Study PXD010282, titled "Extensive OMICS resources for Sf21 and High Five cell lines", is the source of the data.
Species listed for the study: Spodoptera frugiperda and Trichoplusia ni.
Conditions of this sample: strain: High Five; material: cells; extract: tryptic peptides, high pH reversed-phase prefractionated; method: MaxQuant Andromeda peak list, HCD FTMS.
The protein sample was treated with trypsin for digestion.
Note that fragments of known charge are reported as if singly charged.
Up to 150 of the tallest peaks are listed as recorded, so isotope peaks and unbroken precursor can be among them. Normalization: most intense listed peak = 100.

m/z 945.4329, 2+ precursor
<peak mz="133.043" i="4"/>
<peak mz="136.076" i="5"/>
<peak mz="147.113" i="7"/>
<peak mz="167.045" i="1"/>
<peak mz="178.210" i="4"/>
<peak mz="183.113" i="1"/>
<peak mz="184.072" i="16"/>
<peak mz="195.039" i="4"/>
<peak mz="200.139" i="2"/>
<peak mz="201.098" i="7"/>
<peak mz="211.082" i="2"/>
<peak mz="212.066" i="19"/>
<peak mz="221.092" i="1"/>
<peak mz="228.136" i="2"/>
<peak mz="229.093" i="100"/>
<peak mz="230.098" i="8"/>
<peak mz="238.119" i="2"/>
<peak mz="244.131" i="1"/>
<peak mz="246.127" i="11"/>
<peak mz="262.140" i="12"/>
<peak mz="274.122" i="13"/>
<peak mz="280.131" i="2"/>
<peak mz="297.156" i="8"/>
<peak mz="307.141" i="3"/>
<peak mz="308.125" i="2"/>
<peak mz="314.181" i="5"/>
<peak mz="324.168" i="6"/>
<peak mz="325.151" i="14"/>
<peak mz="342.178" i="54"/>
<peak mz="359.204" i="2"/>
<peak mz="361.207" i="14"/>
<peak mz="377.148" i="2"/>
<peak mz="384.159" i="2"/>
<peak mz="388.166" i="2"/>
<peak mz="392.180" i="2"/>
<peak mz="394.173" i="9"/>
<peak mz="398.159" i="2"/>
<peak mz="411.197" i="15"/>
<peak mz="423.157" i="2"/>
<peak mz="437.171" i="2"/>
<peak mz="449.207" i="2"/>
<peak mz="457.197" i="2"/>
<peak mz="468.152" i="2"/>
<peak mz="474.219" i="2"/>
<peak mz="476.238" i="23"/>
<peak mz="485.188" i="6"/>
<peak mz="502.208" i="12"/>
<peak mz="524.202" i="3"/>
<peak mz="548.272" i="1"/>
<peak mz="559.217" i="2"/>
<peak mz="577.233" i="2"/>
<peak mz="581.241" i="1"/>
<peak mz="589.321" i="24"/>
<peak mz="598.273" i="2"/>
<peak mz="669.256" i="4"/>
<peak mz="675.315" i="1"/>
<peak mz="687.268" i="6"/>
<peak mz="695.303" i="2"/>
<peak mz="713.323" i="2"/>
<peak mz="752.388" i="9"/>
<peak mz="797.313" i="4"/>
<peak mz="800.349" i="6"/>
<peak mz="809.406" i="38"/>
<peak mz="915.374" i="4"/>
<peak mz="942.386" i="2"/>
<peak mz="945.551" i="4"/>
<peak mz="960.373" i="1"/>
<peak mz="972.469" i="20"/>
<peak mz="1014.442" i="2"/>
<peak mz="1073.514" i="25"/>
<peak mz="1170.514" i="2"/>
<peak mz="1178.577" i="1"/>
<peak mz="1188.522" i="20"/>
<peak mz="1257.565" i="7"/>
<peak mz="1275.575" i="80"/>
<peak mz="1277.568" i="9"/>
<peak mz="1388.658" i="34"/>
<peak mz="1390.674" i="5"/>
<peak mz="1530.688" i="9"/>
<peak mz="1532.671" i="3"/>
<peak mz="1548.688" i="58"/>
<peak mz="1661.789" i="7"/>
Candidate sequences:
1) NNIC[Carbamidomethyl]ISDTYGYLDVDK	near certain, 99%
Theoretical neutral mass: 1888.8513 Da | Matched intensity: 78% | Bond coverage: 13 of 15 | Organism: Trichoplusia ni | Observed mass: 1888.851 Da | Residues whose order the peaks leave open: S6-D7
Assigned peaks: immonium C(cam) 133.043 | immonium Y 136.076 | y1 147.113 | internal-NI-CO 200.139 | a2 201.098 | b2-H2O 211.082 | b2-NH3 212.066 | internal-YG 221.092 | internal-NI 228.136 | b2 229.093 | b2 isotope 230.098 | y2-H2O 244.131 | internal-IC[Carbamidomethyl]-CO 246.127 | y2 262.140 | internal-IC[Carbamidomethyl] 274.122 | a3 314.181 | b3-H2O 324.168 | b3-NH3 325.151 | b3 342.178 | y3 361.207 | internal-YGY 384.159 | internal-NIC[Carbamidomethyl] 388.166 | internal-YLD 392.180 | internal-GYLD 449.207 | y4 476.238 | b4 502.208 | y5 589.321 | y6 752.388 | y7 809.406 | y8 972.469 | y9 1073.514 | y11-H2O 1257.565 | y11 1275.575 | y12 1388.658 | y13-H2O 1530.688 | y13 1548.688 | y14 1661.789